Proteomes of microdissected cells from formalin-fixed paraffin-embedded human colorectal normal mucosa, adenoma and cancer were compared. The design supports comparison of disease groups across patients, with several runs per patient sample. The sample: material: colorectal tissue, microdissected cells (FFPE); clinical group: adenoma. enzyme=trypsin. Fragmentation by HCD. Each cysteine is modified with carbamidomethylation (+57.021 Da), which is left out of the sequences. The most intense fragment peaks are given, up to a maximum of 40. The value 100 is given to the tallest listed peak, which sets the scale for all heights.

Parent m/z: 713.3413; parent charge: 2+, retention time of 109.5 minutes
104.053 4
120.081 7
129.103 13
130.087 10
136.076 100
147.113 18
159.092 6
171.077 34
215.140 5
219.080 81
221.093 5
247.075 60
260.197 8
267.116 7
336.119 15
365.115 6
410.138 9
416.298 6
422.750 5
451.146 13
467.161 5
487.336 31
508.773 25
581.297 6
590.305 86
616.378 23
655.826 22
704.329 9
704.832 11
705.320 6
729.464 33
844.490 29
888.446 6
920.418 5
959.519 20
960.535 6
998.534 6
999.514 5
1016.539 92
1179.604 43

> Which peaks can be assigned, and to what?
147.113	y1 +K
260.197	y2 +I
416.298	y3 +R
487.336	y4 +A
616.378	y5 +E
729.464	y6 +L
844.490	y7 +D
422.750	y7^2
959.519	y8 +D
1016.539	y9 +G
508.773	y9^2
1179.604	y10 +Y
590.305	y10^2
655.826	y11^2 +M
247.075	b2 +DM
410.138	b3 +Y
467.161	b4 +G
129.103	y1-H2O
130.087	y1-NH3
998.534	y9-H2O
999.514	y9-NH3
581.297	y10-H2O^2
219.080	a2
704.329	precursor-H2O^2
704.832	precursor-NH3^2
221.093	YG internal
336.119	YGD internal
451.146	YGDD internal
104.053	immonium M
136.076	immonium Y

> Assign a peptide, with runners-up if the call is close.
DMYGDDLEARIK, 0.99

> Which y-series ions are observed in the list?
y1, y2, y3, y4, y5, y6, y7, y8, y9, y10 and y11.

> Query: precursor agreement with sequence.
The theoretical m/z is 713.3376, which gives an error of +5.2 ppm.

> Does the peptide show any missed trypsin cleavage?
1 missed: after R10.

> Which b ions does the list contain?
b2, b3 and b4.